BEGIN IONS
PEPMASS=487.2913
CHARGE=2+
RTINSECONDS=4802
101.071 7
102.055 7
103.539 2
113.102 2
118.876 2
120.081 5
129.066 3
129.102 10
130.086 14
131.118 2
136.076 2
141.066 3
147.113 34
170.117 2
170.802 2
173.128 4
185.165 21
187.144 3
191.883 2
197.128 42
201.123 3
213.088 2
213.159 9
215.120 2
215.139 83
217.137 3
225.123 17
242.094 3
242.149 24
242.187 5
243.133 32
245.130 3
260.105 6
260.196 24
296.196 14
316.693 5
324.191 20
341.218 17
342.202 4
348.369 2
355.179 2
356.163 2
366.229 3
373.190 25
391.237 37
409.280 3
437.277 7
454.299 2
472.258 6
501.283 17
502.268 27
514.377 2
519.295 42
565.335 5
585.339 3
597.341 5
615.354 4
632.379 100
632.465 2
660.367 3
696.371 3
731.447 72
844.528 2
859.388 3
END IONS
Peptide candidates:
1. ELVLQMLK, 99%
Mass error: +0.3 ppm | Bonds covered: 7 of 7 | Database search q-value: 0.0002 | Organism: Marchantia polymorpha
Labelled peaks: {"immonium Q": 101.07, "a1": 102.06, "y1-H2O": 129.10, "y1-NH3": 130.09, "y1": 147.11, "internal LV-CO": 185.17, "internal LV": 213.16, "a2": 215.14, "internal ML-CO": 217.14, "b2-H2O": 225.12, "internal LQ": 242.15, "y2-H2O": 242.19, "b2": 243.13, "internal ML": 245.13, "internal QM": 260.11, "y2": 260.20, "y5++": 316.69, "b3-H2O": 324.19, "internal VLQ": 341.22, "b3": 342.20, "y6++": 366.23, "internal LQM": 373.19, "y3": 391.24, "b4-H2O": 437.28, "internal LVLQ": 454.30, "internal VLQM": 472.26, "y4-H2O": 501.28, "y4-NH3": 502.27, "y4": 519.30, "b5-H2O": 565.34, "y5-NH3": 615.35, "y5": 632.38, "b6-H2O": 696.37, "y6": 731.45, "y7": 844.53}

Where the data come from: Material from Marchantia polymorpha was analysed. Sample conditions: run type: fraction series; material: thallus with rhizoids; pooled conditions: Tak-1, Tak-2, Mpfer-1, Mpmri-1; extract: strong cation exchange fractionation; fraction: SCX fraction 7. The digestion used trypsin. Fragmentation by HCD; spectra measured on Q Exactive Plus.